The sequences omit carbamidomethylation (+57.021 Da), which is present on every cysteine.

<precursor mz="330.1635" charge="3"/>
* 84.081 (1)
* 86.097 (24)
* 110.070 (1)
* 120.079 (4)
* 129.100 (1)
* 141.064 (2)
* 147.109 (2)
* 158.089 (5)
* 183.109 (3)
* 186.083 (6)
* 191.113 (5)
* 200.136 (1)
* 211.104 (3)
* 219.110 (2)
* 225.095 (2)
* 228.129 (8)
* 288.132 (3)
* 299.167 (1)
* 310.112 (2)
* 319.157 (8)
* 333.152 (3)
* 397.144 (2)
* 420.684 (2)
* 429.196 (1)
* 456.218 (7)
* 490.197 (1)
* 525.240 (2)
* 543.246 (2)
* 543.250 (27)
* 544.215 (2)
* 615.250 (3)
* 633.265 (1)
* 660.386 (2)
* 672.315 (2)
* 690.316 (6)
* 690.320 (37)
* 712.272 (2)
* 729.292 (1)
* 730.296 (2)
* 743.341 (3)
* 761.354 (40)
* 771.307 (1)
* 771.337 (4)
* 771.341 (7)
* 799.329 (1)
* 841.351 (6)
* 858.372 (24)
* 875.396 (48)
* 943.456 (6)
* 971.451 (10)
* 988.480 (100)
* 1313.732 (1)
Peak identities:
imm(K-17)	84.081
imm(L/I)	86.097
imm(H)	110.070
imm(F)	120.079
y(1)-18	129.100
a(2)	200.136
b(2)-17	211.104
AF internal	219.110
b(3)	299.167
HGD internal	310.112
y(3)	319.157
NAF internal	333.152
SHGD internal	397.144
y(8)-18^2	429.196
y(4)	456.218
y(5)-18	525.240
y(5)	543.250
y(6)	690.320
y(7)-18	743.341
y(7)	761.354
y(8)-17	858.372
y(8)	875.396
prec	988.480
Candidate: INAFSHGDK (confident, 99%)
Modifications: none
Molecular formula: C43H65N13O14
Mass error: -8.8 ppm
Intensity explained: 78%
Backbone bonds with an ion: 6 of 8
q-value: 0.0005
Neutral mass: 987.469 Da

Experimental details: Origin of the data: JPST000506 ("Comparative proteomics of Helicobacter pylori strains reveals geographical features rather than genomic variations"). The sample: organism: Helicobacter pylori. Proteolysis was carried out with trypsin.